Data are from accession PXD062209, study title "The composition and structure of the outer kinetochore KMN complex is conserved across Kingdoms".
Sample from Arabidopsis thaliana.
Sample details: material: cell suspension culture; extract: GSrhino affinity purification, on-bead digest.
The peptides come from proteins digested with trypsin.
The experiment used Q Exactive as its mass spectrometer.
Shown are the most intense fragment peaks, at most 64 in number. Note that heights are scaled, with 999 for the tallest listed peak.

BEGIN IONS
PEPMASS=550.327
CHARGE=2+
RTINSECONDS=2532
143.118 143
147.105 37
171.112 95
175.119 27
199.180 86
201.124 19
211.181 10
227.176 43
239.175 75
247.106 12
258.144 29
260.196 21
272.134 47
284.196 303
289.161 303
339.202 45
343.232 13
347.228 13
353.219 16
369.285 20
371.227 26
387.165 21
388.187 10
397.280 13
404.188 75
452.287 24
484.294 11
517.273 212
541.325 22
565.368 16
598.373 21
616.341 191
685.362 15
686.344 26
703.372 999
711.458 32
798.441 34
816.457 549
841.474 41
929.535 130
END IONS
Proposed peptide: GLLLSVIDNR [99%]
Modifications: none | Elemental formula: C48H86N14O15 | Theoretical neutral mass: 1098.6397 Da | Bonds covered: 8 of 9 | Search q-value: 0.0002 | Source protein: Protein MIS12 homolog (MIS12, Q2V0Z5) | Protein positions: 69-78 | Taxon: Arabidopsis thaliana | Measured neutral mass: 1098.639 Da
Assigned peaks: 143.118 a2 | 171.112 b2 | 175.119 y1 | 199.180 LL-CO internal | 201.124 LS internal | 227.176 LL internal | 272.134 y2-NH3 | 284.196 b3 | 289.161 y2 | 369.285 a4 | 387.165 y3-NH3 | 397.280 b4 | 404.188 y3 | 517.273 y4 | 541.325 precursor-H2O++ | 565.368 b6-H2O | 616.341 y5 | 685.362 y6-H2O | 686.344 y6-NH3 | 703.372 y6 | 798.441 y7-H2O | 816.457 y7 | 929.535 y8